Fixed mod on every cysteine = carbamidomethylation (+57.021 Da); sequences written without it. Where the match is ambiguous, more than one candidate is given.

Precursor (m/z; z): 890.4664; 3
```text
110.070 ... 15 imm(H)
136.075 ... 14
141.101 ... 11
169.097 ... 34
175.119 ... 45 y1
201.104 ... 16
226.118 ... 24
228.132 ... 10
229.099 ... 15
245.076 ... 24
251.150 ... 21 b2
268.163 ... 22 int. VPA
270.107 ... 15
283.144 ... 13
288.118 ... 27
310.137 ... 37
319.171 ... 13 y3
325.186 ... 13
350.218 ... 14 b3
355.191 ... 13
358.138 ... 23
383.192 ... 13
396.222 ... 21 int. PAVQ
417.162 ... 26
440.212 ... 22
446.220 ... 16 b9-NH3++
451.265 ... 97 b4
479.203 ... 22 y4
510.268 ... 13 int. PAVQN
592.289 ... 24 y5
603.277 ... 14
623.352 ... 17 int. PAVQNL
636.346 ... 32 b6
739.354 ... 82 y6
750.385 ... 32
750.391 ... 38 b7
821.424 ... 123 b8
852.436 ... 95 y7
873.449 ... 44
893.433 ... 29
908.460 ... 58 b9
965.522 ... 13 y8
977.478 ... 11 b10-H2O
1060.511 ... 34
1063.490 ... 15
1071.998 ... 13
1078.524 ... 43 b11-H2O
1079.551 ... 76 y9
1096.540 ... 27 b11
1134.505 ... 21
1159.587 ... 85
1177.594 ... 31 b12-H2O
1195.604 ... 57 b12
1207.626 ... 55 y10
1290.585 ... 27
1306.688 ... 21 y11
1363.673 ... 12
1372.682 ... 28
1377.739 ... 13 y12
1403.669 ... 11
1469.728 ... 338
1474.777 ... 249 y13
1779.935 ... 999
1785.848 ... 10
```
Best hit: HLVTGQNASSTVPAVQNLLFLCGSR (prob. 0.99)
Mods: only the fixed ones | Formula: C115H189N35O36S | Calculated mass: 2668.3755 Da | Error: +0.7 ppm | Observed mass: 2668.377 Da

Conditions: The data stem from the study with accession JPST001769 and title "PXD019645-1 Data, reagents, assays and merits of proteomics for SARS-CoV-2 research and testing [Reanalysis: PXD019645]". The digestion used trypsin. Instrument | Orbitrap Fusion Lumos.